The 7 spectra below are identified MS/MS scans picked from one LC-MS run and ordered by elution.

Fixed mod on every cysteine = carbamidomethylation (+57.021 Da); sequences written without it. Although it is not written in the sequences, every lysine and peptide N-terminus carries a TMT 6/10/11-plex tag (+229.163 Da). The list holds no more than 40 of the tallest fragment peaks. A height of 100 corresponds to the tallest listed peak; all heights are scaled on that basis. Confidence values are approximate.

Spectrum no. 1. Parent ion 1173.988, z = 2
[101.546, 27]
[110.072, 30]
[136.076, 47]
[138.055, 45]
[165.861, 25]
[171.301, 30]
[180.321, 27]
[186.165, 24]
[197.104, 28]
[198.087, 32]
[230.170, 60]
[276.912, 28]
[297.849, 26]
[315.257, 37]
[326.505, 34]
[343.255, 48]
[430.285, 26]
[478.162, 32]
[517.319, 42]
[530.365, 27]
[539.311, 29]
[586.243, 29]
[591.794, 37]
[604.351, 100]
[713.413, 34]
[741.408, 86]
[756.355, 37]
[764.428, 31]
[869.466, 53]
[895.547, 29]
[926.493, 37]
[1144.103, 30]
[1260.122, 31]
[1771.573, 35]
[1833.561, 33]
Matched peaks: 110.072 [imm(H)]; 136.076 [imm(Y)]; 230.170 [intact tag]; 315.257 [a1]; 343.255 [b1]; 430.285 [b2]; 478.162 [y4-H2O]; 517.319 [b3]; 604.351 [b4]; 713.413 [a5]; 741.408 [b5]; 869.466 [b6]; 926.493 [b7]
Candidate peptides:
- LSSSHQGM[Oxidation]GDEEAYNM[Oxidation]DTN: strong, 90%
Calculated monoisotopic mass: 2345.9579 Da | Cleavages seen: 7 of 18 | Species: Mus musculus | Neutral mass: 2345.961 Da | Stretches of unproven order: M8-N19

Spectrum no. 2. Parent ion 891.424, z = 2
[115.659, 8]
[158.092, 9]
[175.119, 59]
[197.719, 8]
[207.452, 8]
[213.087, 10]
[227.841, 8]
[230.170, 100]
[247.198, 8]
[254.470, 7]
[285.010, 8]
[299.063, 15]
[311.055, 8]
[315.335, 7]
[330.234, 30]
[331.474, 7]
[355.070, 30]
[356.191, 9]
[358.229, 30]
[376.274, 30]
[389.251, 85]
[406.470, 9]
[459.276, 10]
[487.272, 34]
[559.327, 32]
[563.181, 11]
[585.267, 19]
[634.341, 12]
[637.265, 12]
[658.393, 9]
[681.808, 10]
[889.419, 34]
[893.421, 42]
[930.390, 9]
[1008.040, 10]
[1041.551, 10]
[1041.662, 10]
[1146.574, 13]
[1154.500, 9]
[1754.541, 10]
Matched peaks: 158.092 [y1-NH3]; 175.119 [y1]; 213.087 [internal PD]; 230.170 [intact tag]; 330.234 [a1]; 358.229 [b1]; 389.251 [y3]; 459.276 [a2]; 487.272 [b2]; 634.341 [b3]; 889.419 [y7]; 893.421 [b6]
Candidate peptides:
- QEFGSDQCPDLTR: strong, 95%
Calculated monoisotopic mass: 1780.8253 Da | Cleavages seen: 6 of 12 | Species: Mus musculus | Neutral mass: 1780.833 Da | Stretches of unproven order: G4-D6, Q7-D10, L11-T12

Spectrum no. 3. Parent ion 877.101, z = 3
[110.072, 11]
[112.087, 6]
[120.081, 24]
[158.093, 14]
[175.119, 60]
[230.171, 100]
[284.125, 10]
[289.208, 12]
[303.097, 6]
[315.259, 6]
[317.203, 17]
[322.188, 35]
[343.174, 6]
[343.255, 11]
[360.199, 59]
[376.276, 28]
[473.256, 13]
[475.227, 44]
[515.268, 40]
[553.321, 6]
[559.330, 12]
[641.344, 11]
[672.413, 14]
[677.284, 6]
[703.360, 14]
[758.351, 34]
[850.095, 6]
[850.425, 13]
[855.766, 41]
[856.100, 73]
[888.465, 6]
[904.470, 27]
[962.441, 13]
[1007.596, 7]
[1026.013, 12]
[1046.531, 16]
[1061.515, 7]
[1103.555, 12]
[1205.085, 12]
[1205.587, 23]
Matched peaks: 112.087 [imm(R-NH3)]; 120.081 [imm(F)]; 158.093 [y1-NH3]; 175.119 [y1]; 230.171 [intact tag]; 289.208 [a1]; 317.203 [b1]; 343.174 [y3-NH3]; 360.199 [y3]; 475.227 [y4]; 515.268 [b3-CH4SO]; 677.284 [y6]; 703.360 [y10^2+]; 758.351 [b5-CH4SO]; 855.766 [precursor-CH4SO^3+]; 856.100 [precursor-CH4SO^3+ isotope]; 904.470 [y14^2+]; 962.441 [b7-CH4SO]; 1026.013 [y16^2+]; 1061.515 [b8-CH4SO]
Candidate peptides:
- SM[Oxidation]DQDFGVVKEEISDDNAR: strong, 90%
Calculated monoisotopic mass: 2628.2743 Da | Cleavages seen: 8 of 18 | Species: Mus musculus | Neutral mass: 2628.281 Da | Stretches of unproven order: M2-D3, Q4-D5, F6-V9, K10-I13, S14-D15, N17-A18

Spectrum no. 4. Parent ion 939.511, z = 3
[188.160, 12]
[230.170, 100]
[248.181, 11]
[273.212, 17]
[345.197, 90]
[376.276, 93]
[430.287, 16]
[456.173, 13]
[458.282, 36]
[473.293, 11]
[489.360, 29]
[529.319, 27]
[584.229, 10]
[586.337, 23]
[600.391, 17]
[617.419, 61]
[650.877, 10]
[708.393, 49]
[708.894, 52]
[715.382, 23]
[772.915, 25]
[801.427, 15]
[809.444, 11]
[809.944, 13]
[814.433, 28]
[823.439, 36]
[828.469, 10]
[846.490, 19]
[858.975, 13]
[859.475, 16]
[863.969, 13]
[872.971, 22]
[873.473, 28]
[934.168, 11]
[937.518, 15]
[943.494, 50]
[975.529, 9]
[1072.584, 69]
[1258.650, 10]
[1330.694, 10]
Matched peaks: 230.170 [intact tag]; 345.197 [b1]; 376.276 [y1]; 430.287 [a2]; 456.173 [internal PEND]; 458.282 [b2]; 473.293 [internal DK]; 489.360 [y2]; 529.319 [b3]; 584.229 [internal PENDQ]; 586.337 [b4]; 600.391 [y3-NH3]; 617.419 [y3]; 650.877 [b8^2+]; 708.393 [b9^2+]; 708.894 [b9^2+ isotope]; 715.382 [b5]; 772.915 [b10^2+]; 814.433 [b11-H2O^2+]; 823.439 [b11^2+]; 828.469 [b6]; 846.490 [y5]; 863.969 [b12-H2O^2+]; 872.971 [b12^2+]; 873.473 [b12^2+ isotope]; 937.518 [y12^2+]; 943.494 [b7]; 975.529 [y6]; 1072.584 [y7]
Candidate peptides:
- DLAGELDKDETVPENDQIK: very strong, 99%
Calculated monoisotopic mass: 2815.5060 Da | Cleavages seen: 17 of 18 | Species: Mus musculus | Neutral mass: 2815.511 Da | Stretches of unproven order: N15-D16

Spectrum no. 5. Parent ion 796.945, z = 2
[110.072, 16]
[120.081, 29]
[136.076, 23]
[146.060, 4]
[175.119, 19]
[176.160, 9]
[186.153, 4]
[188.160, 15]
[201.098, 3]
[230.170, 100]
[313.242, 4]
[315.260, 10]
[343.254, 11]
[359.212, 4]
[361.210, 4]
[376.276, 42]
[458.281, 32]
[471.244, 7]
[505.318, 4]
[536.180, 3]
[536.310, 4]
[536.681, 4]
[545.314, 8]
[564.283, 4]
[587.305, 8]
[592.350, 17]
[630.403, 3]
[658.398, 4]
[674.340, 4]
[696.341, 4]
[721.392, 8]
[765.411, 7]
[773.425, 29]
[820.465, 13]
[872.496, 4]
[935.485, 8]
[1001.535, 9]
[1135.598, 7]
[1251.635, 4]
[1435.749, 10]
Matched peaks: 230.170 [intact tag]; 315.260 [a1]; 343.254 [b1]; 376.276 [y1]; 458.281 [b2]; 505.318 [y2]; 545.314 [b3]; 592.350 [y3]; 630.403 [a4]; 658.398 [b4]; 721.392 [y4]; 773.425 [b5]; 820.465 [y5]; 872.496 [b6]; 935.485 [y6]; 1001.535 [b7]; 1135.598 [y8]
Candidate peptides:
- LDSLDVESEK: very strong, 99%
Calculated monoisotopic mass: 1591.8711 Da | Cleavages seen: 9 of 9 | Neutral mass: 1591.875 Da | Stretches of unproven order: none

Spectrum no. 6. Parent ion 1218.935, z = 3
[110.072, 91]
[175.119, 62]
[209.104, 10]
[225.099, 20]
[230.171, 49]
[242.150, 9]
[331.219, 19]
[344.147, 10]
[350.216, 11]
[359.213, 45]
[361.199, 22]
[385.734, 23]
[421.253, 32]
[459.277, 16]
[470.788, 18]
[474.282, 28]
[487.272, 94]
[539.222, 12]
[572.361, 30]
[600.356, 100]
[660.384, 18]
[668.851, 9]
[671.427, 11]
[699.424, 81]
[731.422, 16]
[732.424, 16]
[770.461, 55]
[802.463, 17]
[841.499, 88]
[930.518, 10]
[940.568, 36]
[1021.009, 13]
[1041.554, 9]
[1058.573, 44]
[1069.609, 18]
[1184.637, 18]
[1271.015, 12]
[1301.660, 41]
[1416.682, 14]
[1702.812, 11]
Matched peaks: 110.072 [imm(H)]; 175.119 [y1]; 209.104 [internal AH]; 225.099 [internal HS]; 230.171 [intact tag]; 242.150 [internal QI]; 331.219 [a1]; 344.147 [internal VED]; 359.213 [b1]; 361.199 [y2]; 459.277 [a2]; 474.282 [y3]; 487.272 [b2]; 572.361 [a3]; 600.356 [b3]; 660.384 [y5]; 671.427 [a4]; 699.424 [b4]; 731.422 [y6]; 770.461 [b5]; 802.463 [y7]; 841.499 [b6]; 930.518 [y8]; 940.568 [b7]; 1041.554 [y9-NH3]; 1058.573 [y9]; 1069.609 [b8]; 1184.637 [b9]; 1301.660 [y12]; 1416.682 [y13]; 1702.812 [y16]
Candidate peptides:
- EQIVAAVEDTSVEGSAHSAQDGADQQAASVLWR: very strong, 99%
Calculated monoisotopic mass: 3653.7761 Da | Cleavages seen: 20 of 32 | Species: Mus musculus | Neutral mass: 3653.783 Da | Stretches of unproven order: T10-H17, S18-Q20, G22-D24, S29-V30

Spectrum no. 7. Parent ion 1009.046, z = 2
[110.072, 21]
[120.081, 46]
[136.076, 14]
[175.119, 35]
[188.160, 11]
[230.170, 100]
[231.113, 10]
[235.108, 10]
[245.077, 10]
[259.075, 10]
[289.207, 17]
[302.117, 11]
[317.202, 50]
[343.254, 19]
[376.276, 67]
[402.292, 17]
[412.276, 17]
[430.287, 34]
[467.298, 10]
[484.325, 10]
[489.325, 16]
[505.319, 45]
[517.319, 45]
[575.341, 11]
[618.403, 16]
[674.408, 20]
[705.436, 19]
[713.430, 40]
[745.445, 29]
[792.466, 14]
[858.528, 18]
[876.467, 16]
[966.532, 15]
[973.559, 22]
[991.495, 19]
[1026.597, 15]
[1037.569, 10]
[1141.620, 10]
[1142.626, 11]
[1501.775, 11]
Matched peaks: 120.081 [imm(F)]; 175.119 [y1]; 230.170 [intact tag]; 289.207 [a1]; 317.202 [b1]; 402.292 [a2]; 412.276 [b2-H2O]; 430.287 [b2]; 467.298 [y4-NH3]; 484.325 [y4]; 489.325 [a3]; 517.319 [b3]; 713.430 [y6]; 876.467 [b6]; 991.495 [b7]; 1026.597 [y9]; 1141.620 [y10]; 1142.626 [y10 isotope]
Candidate peptides:
- SLSPFDDVVDQTPVIR: very strong, 99%
Calculated monoisotopic mass: 2016.0731 Da | Cleavages seen: 8 of 15 | Species: Mus musculus | Neutral mass: 2016.077 Da | Stretches of unproven order: P4-D6, V8-D10, Q11-T12, P13-I15

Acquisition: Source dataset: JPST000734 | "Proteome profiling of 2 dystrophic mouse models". The sample comes from Mus musculus. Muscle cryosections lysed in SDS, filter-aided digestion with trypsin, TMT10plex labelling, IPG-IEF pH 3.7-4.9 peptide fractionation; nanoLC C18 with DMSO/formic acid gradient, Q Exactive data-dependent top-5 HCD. Sample details: strain: C57BL/6 background; material: tibialis anterior muscle; health: mixed: healthy and Duchenne muscular dystrophy models; multiplexed genotypes: wild type, mdx, mdx52 (3 mice each); fraction: IEF fraction 11. The protease here was trypsin. Run on Q Exactive, fragmented with HCD.